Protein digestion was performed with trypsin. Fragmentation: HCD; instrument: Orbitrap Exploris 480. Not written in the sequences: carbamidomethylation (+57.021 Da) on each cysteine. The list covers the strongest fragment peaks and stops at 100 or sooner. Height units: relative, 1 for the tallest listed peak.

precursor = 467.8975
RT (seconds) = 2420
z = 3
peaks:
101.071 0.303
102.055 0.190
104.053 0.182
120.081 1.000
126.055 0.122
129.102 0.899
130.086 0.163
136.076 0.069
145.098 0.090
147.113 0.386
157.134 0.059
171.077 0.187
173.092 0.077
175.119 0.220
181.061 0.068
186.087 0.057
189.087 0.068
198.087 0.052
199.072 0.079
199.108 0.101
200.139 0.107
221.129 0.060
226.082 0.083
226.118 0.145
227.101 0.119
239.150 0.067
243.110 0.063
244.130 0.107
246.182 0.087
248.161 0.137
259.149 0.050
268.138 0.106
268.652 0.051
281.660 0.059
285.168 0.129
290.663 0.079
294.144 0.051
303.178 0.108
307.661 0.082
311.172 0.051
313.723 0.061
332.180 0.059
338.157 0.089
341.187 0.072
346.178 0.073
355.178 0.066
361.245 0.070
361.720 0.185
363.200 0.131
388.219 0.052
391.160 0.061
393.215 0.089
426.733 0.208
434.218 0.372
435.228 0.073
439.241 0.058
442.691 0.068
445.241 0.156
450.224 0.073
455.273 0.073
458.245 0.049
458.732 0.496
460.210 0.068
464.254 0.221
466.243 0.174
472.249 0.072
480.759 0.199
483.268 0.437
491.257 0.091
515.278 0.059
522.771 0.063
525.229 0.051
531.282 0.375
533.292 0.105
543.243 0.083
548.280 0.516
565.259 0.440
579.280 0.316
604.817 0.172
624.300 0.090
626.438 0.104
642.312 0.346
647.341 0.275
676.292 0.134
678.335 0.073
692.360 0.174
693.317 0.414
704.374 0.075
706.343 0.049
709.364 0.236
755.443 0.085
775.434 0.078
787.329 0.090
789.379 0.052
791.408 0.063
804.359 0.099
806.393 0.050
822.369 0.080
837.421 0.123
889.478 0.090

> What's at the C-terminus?
That is arginine (R).

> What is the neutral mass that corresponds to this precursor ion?
The value is 1400.671 Da, the product of (m/z − 1.00728) and 3.

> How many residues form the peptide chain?
Length: 11 residues.

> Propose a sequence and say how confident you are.
* QRPTPEQMMQR (confidence 0.99)

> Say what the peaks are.
175.119 -> y1, 303.178 -> y2, 434.218 -> y3, 565.259 -> y4, 693.317 -> y5, 460.210 -> y7++, 285.168 -> b2, 483.268 -> b4, 290.663 -> b5++, 709.364 -> b6, 837.421 -> b7, 676.292 -> y5-NH3, 268.138 -> b2-NH3, 466.243 -> b4-NH3, 281.660 -> b5-H2O++, 346.178 -> b6-H2O++, 101.071 -> a1, 455.273 -> a4, 102.055 -> imm. E, 104.053 -> imm. M
Another precursor seems to contribute: QNLDAM[Oxidation]VK (2+, m/z 467.74): 147.113 -> y1, 243.110 -> b2, 246.182 -> y2, 393.215 -> y3, 464.254 -> y4, 579.280 -> y5, 692.360 -> y6